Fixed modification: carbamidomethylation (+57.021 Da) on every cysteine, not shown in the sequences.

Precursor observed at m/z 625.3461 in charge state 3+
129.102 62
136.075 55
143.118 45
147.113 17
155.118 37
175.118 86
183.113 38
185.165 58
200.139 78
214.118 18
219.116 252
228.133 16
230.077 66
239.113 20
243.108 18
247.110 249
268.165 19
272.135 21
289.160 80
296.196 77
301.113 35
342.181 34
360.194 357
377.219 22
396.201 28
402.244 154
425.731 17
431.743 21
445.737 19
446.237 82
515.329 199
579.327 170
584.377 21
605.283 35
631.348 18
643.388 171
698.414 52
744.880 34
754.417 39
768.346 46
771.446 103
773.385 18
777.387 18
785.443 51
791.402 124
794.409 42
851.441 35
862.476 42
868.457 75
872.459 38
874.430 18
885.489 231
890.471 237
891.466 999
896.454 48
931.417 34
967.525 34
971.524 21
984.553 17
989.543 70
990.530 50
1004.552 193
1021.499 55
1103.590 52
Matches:
  LVQHTPDVVNQQLLNR (99%)
Modifications: none
Chemical formula: C81H136N26O25
Calculated monoisotopic mass: 1873.0170 Da
Precursor error: -0.3 ppm
Cleavages seen: 10 of 15
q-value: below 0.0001
Fragment ions:
129.102 62 n/a
136.075 55 n/a
143.118 45 n/a
147.113 17 n/a
155.118 37 n/a
175.118 86 y1
183.113 38 n/a
185.165 58 a2
200.139 78 n/a
214.118 18 n/a
219.116 252 n/a
228.133 16 n/a
230.077 66 n/a
239.113 20 n/a
243.108 18 n/a
247.110 249 n/a
268.165 19 n/a
272.135 21 y2-NH3
289.160 80 y2
296.196 77 n/a
301.113 35 n/a
342.181 34 n/a
360.194 357 n/a
377.219 22 n/a
396.201 28 b7 2+
402.244 154 y3
425.731 17 n/a
431.743 21 n/a
445.737 19 b8 2+
446.237 82 n/a
515.329 199 y4
579.327 170 b5
584.377 21 n/a
605.283 35 n/a
631.348 18 n/a
643.388 171 y5
698.414 52 n/a
744.880 34 n/a
754.417 39 y6-NH3
768.346 46 n/a
771.446 103 y6
773.385 18 b7-H2O
777.387 18 n/a
785.443 51 n/a
791.402 124 b7
794.409 42 n/a
851.441 35 n/a
862.476 42 a8
868.457 75 y7-NH3
872.459 38 b8-H2O
874.430 18 n/a
885.489 231 y7
890.471 237 b8
891.466 999 n/a
896.454 48 n/a
931.417 34 n/a
967.525 34 y8-NH3
971.524 21 b9-H2O
984.553 17 y8
989.543 70 b9
990.530 50 n/a
1004.552 193 n/a
1021.499 55 n/a
1103.590 52 b10
Probable co-eluting peptide: M(+15.99)VLPYNTQIR [z=2] - 247.110 is b2; 360.194 is b3; 631.348 is y5; 794.409 is y6; 891.466 is y7; 1004.552 is y8

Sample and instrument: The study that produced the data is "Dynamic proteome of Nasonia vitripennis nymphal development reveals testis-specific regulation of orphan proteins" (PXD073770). The sample comes from Nasonia vitripennis. Peptides were generated by digestion with trypsin. The instrument used was Q Exactive HF.